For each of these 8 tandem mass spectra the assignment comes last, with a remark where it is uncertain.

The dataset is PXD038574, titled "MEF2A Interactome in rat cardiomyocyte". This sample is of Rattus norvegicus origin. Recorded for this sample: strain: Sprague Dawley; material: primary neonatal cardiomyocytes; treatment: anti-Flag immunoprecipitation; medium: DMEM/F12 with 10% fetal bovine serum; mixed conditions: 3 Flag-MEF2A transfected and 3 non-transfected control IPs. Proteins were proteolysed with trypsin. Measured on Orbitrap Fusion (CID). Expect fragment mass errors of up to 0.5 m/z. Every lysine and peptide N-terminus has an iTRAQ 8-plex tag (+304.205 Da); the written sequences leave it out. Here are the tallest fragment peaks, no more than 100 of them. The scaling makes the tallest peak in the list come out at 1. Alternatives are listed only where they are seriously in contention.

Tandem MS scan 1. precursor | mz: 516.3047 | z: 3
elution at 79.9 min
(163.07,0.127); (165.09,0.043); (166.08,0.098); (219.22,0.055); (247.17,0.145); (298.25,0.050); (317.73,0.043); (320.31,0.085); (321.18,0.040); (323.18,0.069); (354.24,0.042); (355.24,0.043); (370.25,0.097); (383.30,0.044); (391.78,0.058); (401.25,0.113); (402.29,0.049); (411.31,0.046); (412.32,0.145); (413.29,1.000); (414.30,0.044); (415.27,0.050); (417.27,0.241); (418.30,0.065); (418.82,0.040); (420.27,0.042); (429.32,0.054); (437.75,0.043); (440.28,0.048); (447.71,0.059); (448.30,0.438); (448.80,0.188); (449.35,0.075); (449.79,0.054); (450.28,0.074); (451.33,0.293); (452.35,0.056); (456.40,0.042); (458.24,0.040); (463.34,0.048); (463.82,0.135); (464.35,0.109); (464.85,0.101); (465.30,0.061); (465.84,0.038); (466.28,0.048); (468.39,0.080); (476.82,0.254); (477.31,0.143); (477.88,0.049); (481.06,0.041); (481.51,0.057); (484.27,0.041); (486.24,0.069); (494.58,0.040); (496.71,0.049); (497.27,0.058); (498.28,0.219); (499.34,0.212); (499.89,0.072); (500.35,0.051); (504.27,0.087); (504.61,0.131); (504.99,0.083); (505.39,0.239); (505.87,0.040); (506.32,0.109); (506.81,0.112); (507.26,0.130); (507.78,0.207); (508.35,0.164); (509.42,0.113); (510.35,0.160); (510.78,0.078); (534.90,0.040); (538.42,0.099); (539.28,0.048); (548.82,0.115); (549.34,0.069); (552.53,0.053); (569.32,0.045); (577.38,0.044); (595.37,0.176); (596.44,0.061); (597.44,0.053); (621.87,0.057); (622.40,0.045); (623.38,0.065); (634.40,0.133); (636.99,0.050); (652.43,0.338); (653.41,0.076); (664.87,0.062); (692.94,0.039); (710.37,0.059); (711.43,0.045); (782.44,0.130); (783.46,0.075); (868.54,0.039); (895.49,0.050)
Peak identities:
451.33 → y1 +K
538.42 → y2 +S
595.37 → y3 +G
652.43 → y4 +G
505.39 → b2 +SL
782.44 → b4 +YN
895.49 → b5 +L
448.30 → b5(2+)
476.82 → b6(2+) +G
548.82 → b8(2+) +GS
577.38 → y3-H2O
634.40 → y4-H2O
510.35 → prec-H2O(3+)
452.35 → y1 M+1
539.28 → y2 M+1
596.44 → y3 M+1
653.41 → y4 M+1
783.46 → b4 M+1
Proposed peptide: SLYNLGGSK (prob. 98%)
Precursor error: -3.5 ppm
Share of listed intensity explained: 28%
Backbone bonds with an ion: 6 of 8
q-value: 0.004

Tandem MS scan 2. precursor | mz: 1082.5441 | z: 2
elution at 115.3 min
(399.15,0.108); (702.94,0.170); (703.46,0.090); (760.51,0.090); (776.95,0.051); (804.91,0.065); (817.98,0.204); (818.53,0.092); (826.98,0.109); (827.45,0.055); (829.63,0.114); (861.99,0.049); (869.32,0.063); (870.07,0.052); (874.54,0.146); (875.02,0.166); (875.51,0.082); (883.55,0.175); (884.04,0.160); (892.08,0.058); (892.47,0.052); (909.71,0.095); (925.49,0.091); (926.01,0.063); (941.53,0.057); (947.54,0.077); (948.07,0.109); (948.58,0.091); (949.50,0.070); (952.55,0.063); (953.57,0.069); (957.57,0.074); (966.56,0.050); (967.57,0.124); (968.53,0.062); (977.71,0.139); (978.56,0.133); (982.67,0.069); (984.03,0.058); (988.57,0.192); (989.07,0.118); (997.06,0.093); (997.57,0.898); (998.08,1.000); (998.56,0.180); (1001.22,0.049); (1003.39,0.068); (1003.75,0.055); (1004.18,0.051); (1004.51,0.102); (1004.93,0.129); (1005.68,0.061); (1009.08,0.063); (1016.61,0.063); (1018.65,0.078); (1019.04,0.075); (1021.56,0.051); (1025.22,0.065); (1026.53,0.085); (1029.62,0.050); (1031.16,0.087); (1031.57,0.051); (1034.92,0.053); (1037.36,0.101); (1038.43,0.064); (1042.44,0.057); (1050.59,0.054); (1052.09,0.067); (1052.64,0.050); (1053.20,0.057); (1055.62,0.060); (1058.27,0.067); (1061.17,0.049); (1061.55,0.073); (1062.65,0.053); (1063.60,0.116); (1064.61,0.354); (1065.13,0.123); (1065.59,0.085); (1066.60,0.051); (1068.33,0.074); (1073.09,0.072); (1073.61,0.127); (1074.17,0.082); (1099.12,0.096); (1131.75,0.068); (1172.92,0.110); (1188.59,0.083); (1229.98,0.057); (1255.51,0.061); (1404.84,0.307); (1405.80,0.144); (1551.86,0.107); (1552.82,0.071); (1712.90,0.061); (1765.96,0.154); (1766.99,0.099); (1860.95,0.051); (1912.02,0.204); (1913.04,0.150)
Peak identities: nothing assigned
Proposed peptide: none found

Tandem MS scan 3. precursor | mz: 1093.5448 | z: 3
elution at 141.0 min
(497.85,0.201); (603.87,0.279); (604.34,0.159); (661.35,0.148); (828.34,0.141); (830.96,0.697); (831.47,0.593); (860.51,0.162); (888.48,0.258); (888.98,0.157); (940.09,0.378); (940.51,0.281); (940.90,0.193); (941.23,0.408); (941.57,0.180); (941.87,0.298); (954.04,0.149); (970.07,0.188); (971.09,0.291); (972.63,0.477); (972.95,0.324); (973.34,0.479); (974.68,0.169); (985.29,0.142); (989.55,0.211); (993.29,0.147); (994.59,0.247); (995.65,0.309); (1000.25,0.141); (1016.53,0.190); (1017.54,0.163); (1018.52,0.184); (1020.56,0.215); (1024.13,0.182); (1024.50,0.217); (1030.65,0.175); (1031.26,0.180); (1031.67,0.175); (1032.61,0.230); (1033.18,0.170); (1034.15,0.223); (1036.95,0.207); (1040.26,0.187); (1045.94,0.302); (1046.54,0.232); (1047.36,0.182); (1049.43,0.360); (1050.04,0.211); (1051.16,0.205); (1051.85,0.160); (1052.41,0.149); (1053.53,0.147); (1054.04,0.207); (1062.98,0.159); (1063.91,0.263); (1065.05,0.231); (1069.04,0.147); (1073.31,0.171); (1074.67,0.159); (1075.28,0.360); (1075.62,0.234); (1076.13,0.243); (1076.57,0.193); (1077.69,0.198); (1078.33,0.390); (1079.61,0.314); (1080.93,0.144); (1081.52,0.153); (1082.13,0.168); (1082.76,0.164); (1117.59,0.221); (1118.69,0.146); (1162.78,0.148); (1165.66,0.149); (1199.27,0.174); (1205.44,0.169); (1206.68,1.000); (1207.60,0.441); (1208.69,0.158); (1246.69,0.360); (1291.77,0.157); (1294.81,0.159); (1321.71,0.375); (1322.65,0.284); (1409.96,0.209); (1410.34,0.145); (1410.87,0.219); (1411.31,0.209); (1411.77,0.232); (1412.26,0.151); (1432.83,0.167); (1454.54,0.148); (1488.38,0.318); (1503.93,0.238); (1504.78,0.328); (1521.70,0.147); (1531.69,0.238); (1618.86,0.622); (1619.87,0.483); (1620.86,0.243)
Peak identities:
994.59 → y6
1206.68 → y8 +PD
1321.71 → y9 +D
830.96 → y12(2+) +PIE
888.48 → y13(2+) +D
1081.52 → y16(2+) +EWA
860.51 → b5
1018.52 → b7 +GT
1117.59 → b8 +V
1246.69 → b9 +E
1432.83 → b10 +W
1503.93 → b11 +A
1618.86 → b12 +D
1036.95 → b16(2+)
1118.69 → b8 M+1
1207.60 → y8 M+1
1322.65 → y9 M+1
1619.87 → b12 M+1
Proposed peptide: VWGNVGTVEWADPIEDPDPEVM[+15.9949]AK (prob. 90%)
Precursor error: -9.2 ppm
Share of listed intensity explained: 26%
Backbone bonds with an ion: 10 of 23
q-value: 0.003

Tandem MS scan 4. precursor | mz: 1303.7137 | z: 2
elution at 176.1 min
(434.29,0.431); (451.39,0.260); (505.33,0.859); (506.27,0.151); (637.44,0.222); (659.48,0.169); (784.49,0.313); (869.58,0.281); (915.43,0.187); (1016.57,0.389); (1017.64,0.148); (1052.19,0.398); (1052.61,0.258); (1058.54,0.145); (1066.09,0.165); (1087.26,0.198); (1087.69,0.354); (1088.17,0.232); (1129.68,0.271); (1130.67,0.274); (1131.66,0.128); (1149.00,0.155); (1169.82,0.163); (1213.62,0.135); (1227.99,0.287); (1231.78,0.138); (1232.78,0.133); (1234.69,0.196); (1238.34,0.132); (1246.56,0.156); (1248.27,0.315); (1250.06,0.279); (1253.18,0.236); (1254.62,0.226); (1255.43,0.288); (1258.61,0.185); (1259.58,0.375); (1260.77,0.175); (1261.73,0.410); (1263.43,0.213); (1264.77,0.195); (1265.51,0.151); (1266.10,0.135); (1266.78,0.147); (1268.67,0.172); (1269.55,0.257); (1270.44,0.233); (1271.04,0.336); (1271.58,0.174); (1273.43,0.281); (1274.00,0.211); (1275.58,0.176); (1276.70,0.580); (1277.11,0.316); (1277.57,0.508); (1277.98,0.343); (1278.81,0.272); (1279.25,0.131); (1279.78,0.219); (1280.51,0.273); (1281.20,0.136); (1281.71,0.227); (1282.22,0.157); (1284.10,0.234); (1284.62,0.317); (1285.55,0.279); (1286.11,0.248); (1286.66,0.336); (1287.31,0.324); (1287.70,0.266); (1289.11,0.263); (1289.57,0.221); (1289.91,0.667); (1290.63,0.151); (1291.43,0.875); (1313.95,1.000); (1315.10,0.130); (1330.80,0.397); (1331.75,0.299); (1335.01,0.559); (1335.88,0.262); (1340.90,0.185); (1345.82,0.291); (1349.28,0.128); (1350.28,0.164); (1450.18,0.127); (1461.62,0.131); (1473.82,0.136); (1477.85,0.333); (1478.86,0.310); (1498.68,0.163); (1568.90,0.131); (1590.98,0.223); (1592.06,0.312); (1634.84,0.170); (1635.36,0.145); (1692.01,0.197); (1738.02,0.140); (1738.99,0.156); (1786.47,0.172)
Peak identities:
451.39 → y1 +K
637.44 → y3 +GE
784.49 → y4 +F
915.43 → y5 +M
1016.57 → y6 +T
1129.68 → y7 +L
1276.70 → y8 +F
1738.02 → y12
1087.26 → y17(2+)
434.29 → b1 +E
505.33 → b2 +A
659.48 → b4 +PG
869.58 → b6 +PI
1130.67 → b8 +NF
1231.78 → b9 +T
1330.80 → b10 +V
1477.85 → b11 +F
1590.98 → b12 +L
1692.01 → b13 +T
1213.62 → b9-H2O
506.27 → b2 M+1
1017.64 → y6 M+1
1131.66 → b8 M+1
1232.78 → b9 M+1
1331.75 → b10 M+1
1478.86 → b11 M+1
1738.99 → y12 M+1
Proposed peptide: EAPGPINFTVFLTMFGEK (prob. 99%)
Precursor error: +2.0 ppm
Share of listed intensity explained: 28%
Backbone bonds with an ion: 13 of 17
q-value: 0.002

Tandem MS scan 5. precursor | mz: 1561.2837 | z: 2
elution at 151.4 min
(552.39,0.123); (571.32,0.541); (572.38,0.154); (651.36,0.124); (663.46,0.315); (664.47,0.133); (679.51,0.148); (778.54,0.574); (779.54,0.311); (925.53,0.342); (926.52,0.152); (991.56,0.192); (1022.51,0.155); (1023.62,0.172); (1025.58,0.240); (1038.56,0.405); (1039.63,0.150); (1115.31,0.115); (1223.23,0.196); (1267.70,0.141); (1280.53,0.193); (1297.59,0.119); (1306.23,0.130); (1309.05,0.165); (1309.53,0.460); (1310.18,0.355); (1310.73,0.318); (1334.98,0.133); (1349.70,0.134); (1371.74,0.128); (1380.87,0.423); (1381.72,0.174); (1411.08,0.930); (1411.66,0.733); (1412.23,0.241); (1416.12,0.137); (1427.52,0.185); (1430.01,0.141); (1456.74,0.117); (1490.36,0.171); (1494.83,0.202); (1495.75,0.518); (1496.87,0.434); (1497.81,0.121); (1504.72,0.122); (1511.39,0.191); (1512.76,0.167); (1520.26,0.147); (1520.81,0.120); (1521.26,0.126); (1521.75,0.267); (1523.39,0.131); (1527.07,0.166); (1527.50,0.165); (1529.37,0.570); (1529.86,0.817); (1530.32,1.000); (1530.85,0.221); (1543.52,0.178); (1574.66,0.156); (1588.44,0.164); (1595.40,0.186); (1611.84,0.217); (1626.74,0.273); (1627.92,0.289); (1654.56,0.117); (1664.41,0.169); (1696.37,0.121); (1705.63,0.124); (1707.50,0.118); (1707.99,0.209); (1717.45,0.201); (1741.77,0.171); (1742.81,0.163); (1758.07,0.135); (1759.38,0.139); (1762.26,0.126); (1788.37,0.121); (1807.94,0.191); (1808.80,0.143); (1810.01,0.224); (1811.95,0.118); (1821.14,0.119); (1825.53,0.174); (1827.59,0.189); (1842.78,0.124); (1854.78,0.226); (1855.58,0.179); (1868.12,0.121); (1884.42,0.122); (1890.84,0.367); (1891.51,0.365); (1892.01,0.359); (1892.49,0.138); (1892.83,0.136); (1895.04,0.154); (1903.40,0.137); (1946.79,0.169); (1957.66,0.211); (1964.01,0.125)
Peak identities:
552.39 → y2 +TK
778.54 → y4 +PE
925.53 → y5 +F
1267.70 → y8 +NEV
1380.87 → y9 +L
1495.75 → y10 +D
679.51 → b3 +NM[+15.9949]I
1038.56 → b6 +PFD
1297.59 → b8 +QM
1626.74 → b11 +TID
1741.77 → b12 +D
1854.78 → b13 +L
1807.94 → y13-NH3
1280.53 → b8-NH3
1494.83 → b10-NH3
651.36 → a3
779.54 → y4 M+1
926.52 → y5 M+1
1039.63 → b6 M+1
1496.87 → y10 M+1
1627.92 → b11 M+1
1742.81 → b12 M+1
1808.80 → y13-NH3 M+1
1855.58 → b13 M+1
Proposed peptide: NM[+15.9949]IPFDQMTIDDLNEVFPETK (prob. 60%) / NMIPFDQM[+15.9949]TIDDLNEVFPETK (prob. 40%)
The doubt is over which residue is modified.
Protein: ATP synthase peripheral stalk subunit d, mitochondrial (Atp5pd, P31399)
Species: Rattus norvegicus

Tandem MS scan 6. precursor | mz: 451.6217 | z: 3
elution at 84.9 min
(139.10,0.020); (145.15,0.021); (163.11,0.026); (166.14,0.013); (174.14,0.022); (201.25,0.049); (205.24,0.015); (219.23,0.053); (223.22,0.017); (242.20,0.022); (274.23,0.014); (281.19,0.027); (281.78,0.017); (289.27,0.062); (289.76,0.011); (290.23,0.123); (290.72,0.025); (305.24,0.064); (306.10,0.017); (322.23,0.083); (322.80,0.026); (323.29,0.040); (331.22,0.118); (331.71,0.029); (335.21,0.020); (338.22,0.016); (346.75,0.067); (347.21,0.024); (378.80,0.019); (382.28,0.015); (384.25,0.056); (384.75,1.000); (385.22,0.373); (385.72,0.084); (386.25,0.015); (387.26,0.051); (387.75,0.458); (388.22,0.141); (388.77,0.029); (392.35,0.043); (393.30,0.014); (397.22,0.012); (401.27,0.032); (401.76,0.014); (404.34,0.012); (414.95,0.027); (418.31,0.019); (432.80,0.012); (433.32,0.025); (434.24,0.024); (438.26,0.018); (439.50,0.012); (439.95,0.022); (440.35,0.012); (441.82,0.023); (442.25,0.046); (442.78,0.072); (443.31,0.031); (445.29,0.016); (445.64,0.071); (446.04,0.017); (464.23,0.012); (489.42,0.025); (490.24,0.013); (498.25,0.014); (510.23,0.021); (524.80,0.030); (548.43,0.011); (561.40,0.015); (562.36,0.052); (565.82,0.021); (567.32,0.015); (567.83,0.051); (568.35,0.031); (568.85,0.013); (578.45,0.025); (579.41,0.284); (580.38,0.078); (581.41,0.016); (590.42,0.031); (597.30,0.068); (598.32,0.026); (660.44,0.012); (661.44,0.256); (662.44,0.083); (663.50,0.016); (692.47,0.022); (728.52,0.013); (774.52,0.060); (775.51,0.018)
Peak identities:
579.41 → y2 +QK
290.23 → y2(2+)
692.47 → y3 +L
489.42 → b2 +LA
590.42 → b3 +T
661.44 → b4 +A
331.22 → b4(2+)
774.52 → b5 +L
387.75 → b5(2+)
322.23 → b4-H2O(2+)
580.38 → y2 M+1
662.44 → b4 M+1
775.51 → b5 M+1
Proposed peptide: LATALQK (prob. 70%) / another sequence or form (prob. 30%)

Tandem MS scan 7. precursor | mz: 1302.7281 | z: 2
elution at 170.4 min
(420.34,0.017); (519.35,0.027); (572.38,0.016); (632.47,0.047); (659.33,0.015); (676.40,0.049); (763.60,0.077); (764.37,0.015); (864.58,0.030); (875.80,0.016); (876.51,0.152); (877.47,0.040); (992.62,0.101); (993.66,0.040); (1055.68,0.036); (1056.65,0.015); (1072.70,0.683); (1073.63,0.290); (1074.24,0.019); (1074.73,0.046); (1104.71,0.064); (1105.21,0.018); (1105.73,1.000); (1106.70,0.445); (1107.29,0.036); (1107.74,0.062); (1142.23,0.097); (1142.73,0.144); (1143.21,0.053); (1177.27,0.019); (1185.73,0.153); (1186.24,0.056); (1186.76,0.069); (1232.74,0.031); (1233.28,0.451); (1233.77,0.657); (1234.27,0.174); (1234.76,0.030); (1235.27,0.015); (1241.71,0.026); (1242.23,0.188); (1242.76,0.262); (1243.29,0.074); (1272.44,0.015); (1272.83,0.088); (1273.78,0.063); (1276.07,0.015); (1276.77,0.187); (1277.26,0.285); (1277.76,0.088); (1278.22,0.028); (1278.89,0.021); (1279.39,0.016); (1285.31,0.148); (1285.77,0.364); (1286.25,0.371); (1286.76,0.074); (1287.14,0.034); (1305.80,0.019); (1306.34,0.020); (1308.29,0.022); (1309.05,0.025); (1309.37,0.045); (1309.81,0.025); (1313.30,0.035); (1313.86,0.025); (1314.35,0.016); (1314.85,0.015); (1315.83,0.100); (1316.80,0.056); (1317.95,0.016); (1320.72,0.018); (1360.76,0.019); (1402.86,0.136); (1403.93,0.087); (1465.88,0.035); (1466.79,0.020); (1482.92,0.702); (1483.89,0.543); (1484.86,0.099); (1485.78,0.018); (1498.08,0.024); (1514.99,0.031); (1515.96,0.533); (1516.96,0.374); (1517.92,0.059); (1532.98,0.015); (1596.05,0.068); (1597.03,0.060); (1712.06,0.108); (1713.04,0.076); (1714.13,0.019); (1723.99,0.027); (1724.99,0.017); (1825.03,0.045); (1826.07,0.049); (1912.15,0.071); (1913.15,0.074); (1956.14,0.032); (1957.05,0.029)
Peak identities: nothing assigned
Proposed peptide: no peptide assigned

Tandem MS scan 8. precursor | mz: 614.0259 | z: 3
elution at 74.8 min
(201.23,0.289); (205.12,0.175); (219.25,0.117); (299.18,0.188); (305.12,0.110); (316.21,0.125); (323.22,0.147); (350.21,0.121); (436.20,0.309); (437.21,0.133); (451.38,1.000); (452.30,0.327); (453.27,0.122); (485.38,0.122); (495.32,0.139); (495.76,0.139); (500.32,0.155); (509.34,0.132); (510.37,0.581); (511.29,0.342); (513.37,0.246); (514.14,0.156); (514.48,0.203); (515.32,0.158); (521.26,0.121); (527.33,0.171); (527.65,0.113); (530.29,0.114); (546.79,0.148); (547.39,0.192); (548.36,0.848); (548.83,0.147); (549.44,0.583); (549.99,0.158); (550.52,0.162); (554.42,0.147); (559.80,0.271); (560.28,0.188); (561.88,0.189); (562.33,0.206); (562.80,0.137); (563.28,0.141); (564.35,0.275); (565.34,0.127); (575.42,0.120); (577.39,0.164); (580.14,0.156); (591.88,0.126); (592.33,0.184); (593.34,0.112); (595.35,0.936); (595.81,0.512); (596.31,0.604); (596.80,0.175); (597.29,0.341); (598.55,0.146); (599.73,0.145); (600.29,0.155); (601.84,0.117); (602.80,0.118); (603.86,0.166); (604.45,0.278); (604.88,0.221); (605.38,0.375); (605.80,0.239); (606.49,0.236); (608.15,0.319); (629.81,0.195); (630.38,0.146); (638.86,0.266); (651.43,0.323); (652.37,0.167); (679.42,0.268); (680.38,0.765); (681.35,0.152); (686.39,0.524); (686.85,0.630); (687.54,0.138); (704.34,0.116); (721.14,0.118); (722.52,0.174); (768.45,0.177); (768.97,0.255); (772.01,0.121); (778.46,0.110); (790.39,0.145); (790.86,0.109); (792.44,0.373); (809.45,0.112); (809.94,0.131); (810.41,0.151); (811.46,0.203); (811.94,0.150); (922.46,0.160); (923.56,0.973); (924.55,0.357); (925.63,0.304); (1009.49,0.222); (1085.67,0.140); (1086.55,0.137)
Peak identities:
451.38 → y1 +K
564.35 → y2 +L
651.43 → y3 +S
722.52 → y4 +A
575.42 → b3 +QAA
495.76 → b7(2+)
559.80 → b8(2+) +Q
595.35 → b9(2+) +A
638.86 → b10(2+) +S
686.39 → b11-H2O(2+)
547.39 → a3 or y2-NH3
704.34 → y11(2+) or y4-H2O
608.15 → prec-H2O(3+)
452.30 → y1 M+1
565.34 → y2 M+1
652.37 → y3 M+1
Proposed peptide: QAASSLQQASLK (prob. 80%) / another sequence or form (prob. 20%)